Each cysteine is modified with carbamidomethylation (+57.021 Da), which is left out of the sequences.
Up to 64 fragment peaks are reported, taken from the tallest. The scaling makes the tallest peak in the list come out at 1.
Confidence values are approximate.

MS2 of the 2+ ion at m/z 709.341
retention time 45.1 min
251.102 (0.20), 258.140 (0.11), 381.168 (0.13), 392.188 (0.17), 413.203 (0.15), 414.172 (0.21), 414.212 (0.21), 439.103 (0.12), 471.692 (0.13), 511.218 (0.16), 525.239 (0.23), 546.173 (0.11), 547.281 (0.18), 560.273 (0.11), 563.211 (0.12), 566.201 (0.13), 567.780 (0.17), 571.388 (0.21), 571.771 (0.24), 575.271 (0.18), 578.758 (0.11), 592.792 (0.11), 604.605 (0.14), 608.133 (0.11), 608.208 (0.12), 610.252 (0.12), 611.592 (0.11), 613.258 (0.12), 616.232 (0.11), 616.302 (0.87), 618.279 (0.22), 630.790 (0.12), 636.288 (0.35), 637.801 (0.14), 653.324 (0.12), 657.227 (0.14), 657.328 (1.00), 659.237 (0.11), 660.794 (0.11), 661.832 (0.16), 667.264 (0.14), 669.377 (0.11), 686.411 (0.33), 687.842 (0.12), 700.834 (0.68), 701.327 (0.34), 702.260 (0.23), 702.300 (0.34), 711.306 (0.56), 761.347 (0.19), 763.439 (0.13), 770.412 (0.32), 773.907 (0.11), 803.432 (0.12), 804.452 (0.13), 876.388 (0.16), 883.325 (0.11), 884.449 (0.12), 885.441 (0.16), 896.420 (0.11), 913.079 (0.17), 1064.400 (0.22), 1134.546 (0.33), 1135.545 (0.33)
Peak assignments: 258.14 [y2-H2O], 413.20 [y3], 414.17 [internal FHE], 560.27 [y4], 567.78 [y9^2+], 571.77 [b9^2+], 616.30 [y10^2+], 636.29 [b10^2+], 657.33 [y5], 700.83 [precursor-NH3^2+], 761.35 [b6], 770.41 [y6], 884.45 [y7], 1134.55 [y9], 1135.55 [y9 iso1]
First choice: WPSYNIPFHEK
Match confidence: secure
Alternatives: nothing close
Molecular formula: C69H92N16O17 | Theoretical neutral mass: 1416.6826 Da | Explained intensity: 39% | Bond coverage: 9 of 10 | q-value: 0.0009 | Measured neutral mass: 1416.667 Da | Specificity: one end was not made by the enzyme

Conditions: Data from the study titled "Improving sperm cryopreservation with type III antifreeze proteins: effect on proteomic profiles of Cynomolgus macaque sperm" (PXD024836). Conditions of this sample: organism: Macaca fascicularis; material: sperm. The protease used was trypsin. Instrument: timsTOF Pro.